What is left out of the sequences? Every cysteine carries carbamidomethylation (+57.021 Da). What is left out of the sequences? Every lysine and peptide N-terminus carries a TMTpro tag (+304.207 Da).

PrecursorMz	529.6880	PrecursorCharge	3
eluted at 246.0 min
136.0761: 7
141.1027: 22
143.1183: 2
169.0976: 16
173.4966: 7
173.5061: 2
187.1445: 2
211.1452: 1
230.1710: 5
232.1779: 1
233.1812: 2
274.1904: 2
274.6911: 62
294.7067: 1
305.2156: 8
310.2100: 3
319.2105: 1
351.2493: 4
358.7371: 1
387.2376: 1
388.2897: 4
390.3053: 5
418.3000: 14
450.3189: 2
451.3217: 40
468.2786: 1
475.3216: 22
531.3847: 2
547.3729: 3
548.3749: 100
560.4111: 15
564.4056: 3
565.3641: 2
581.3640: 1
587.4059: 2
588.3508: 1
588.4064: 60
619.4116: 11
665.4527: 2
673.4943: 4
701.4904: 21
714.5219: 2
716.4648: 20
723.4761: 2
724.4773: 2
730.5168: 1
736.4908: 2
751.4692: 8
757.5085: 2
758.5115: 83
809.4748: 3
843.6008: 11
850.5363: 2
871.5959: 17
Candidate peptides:
- LGLLGLPAPK - 99%
Error: +0.3 ppm; Matched intensity: 87%; Organism: Mus musculus; Measured neutral mass: 1586.042 Da; Residues whose order the peaks leave open: none
Ion assignments: 451.32: y1 +K | 548.37: y2 +P | 274.69: y2++ | 619.41: y3 +A | 310.21: y3++ | 716.46: y4 +P | 358.74: y4++ | 418.30: b1 +L | 475.32: b2 +G | 588.41: b3 +L | 701.49: b4 +L | 758.51: b5 +G | 871.60: b6 +L | 390.31: a1 | 560.41: a3 | 673.49: a4 | 730.52: a5 | 843.60: a6 | 141.10: internal PA-CO | 169.10: internal PA | 211.15: internal LP | 305.22: tag ion
Another precursor seems to contribute: LLGYVATLK [z=3] - 531.38: b2 | 564.41: y2 | 665.45: y3 | 736.49: y4 | 751.47: b4 | 850.54: b5

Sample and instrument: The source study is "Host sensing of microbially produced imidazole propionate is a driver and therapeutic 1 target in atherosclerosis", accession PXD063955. Species of origin: Mus musculus. Enzymatic digestion was performed using trypsin. Instrument and fragmentation method: Orbitrap Fusion, HCD.